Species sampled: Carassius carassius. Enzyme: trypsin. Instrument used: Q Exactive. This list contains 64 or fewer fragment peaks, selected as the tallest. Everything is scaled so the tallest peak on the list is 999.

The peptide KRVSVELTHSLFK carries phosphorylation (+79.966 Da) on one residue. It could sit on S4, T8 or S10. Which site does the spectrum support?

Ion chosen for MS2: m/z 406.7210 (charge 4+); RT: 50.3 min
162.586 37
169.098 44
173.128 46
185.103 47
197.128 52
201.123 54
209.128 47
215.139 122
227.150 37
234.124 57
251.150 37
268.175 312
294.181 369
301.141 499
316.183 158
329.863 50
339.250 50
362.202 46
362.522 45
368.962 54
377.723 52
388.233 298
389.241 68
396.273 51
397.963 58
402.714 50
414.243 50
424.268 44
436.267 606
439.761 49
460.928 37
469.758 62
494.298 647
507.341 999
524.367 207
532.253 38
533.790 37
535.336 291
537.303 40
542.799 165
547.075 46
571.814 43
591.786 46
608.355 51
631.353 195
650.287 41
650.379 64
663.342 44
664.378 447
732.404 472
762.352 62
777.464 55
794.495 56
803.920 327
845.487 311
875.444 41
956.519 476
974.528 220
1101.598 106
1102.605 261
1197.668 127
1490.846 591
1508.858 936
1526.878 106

S4 is the site: KRVS(ph)VELTHSLFK. The ions y6 at 732.404, y7 at 845.487 and y8 at 974.528 fit S4 and not T8. A fit to y4 at 494.298, y6 at 732.404 and y7 at 845.487 is obtained with S4 and not with S10.

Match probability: 99%
Interpreted peaks: 227.15 = b4-H3PO4 2+ | 268.18 = b2-NH3 | 294.18 = y2 | 316.18 = y5 2+ | 414.24 = y7-H2O 2+ | 494.30 = y4 | 537.30 = y9 2+ | 571.81 = y10-H3PO4 2+ | 631.35 = y5 | 732.40 = y6 | 762.35 = b6-NH3 | 794.50 = b7-H3PO4 | 845.49 = y7 | 875.44 = b7-NH3 | 956.52 = y8-H2O | 974.53 = y8